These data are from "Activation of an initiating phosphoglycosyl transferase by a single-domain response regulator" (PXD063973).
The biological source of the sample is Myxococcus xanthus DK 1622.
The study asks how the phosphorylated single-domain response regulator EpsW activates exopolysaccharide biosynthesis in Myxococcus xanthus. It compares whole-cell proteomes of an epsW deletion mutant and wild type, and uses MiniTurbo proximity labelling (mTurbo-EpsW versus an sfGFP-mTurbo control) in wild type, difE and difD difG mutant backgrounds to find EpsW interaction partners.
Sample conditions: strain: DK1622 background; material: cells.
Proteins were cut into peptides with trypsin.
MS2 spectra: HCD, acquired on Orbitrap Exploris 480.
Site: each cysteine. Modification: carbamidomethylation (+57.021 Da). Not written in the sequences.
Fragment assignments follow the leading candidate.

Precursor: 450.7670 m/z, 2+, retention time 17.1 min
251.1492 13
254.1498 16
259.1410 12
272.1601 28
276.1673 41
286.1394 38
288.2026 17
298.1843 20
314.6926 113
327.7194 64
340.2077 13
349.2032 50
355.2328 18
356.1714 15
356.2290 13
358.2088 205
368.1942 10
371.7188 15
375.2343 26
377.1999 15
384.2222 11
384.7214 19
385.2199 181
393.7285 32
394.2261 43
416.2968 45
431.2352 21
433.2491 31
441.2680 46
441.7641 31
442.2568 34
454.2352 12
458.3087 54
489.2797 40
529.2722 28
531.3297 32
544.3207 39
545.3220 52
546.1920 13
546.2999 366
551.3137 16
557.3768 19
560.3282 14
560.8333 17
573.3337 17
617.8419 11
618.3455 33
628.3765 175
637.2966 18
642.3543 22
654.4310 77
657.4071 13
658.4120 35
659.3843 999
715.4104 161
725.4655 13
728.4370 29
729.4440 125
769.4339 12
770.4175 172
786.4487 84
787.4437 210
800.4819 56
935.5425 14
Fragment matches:
276.1673  y(2) +TR
375.2343  y(3) +V
489.2797  y(4) +N
546.2999  y(5) +G
659.3843  y(6) +L
787.4437  y(7) +Q
394.2261  y(7)++
355.2328  b(3) +IQL
259.1410  y(2)-NH3
358.2088  y(3)-NH3
529.2722  y(5)-NH3
642.3543  y(6)-NH3
769.4339  y(7)-H2O
770.4175  y(7)-NH3
385.2199  y(7)-H2O++
441.7641  precursor-H2O++
442.2568  precursor-NH3++
384.2222  LGNV internal
Top candidate: IQLGNVTR (almost certain)
Modified residues: none | Calculated mass: 899.5189 Da | Precursor error: +0.6 ppm | Bond coverage: 6 of 7 | Protein match: General secretory system II protein E, N-terminal domain protein (MXAN_1090, Q1DDC3) | Observed mass: 899.519 Da | Order not fixed by the main ion series: T7-R8